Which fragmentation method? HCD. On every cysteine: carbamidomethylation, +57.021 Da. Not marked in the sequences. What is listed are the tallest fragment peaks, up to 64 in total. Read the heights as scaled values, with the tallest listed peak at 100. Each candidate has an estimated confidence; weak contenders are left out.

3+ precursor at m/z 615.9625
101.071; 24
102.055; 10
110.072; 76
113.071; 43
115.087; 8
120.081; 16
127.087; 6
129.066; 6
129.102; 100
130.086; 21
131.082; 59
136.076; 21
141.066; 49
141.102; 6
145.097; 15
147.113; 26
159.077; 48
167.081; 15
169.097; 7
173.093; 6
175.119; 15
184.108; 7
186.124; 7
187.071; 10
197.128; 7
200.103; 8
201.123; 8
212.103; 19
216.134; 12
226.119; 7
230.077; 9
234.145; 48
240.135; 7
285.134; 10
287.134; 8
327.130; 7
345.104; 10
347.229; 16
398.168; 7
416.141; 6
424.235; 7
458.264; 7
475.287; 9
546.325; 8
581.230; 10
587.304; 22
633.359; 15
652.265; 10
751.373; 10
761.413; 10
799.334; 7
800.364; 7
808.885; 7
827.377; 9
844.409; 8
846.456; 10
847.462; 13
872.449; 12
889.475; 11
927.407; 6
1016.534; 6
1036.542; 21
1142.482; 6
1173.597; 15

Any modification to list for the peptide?
Nope.

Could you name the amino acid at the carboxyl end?
K, lysine.

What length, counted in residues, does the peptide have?
Length: 17 residues.

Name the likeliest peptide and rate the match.
1. GTADDNVHFQQSAQISK (prob. 99%)

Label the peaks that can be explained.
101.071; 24 immonium Q
102.055; 10 ?
110.072; 76 immonium H
113.071; 43 ?
115.087; 8 ?
120.081; 16 immonium F
127.087; 6 ?
129.066; 6 ?
129.102; 100 y1-H2O
130.086; 21 y1-NH3
131.082; 59 a2
136.076; 21 ?
141.066; 49 b2-H2O
141.102; 6 ?
145.097; 15 int. TA-CO
147.113; 26 y1
159.077; 48 b2
167.081; 15 ?
169.097; 7 ?
173.093; 6 int. TA
175.119; 15 ?
184.108; 7 ?
186.124; 7 ?
187.071; 10 int. AD
197.128; 7 ?
200.103; 8 int. AQ
201.123; 8 int. IS
212.103; 19 b3-H2O
216.134; 12 y2-H2O
226.119; 7 ?
230.077; 9 int. DN
234.145; 48 y2
240.135; 7 ?
285.134; 10 int. HF
287.134; 8 int. QSA
327.130; 7 b4-H2O
345.104; 10 int. DDN
347.229; 16 y3
398.168; 7 ?
416.141; 6 int. ADDN
424.235; 7 ?
458.264; 7 y4-NH3
475.287; 9 y4
546.325; 8 y5
581.230; 10 ?
587.304; 22 y10²⁺
633.359; 15 y6
652.265; 10 ?
751.373; 10 y13²⁺
761.413; 10 y7
799.334; 7 ?
800.364; 7 ?
808.885; 7 y14²⁺
827.377; 9 ?
844.409; 8 y15²⁺
846.456; 10 ?
847.462; 13 ?
872.449; 12 y8-NH3
889.475; 11 y8
927.407; 6 ?
1016.534; 6 ?
1036.542; 21 y9
1142.482; 6 ?
1173.597; 15 y10

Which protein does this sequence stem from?
Dipeptidyl peptidase 4 (DPP4, P27487), residues 705 to 721.

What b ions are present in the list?
b2.

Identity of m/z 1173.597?
The ion y10 accounts for m/z 1173.597: the last 10 residues (HFQQSAQISK), charge 1+.

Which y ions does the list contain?
y1, y2, y3, y4, y5, y6, y7, y8, y9, y10, y13, y14 and y15.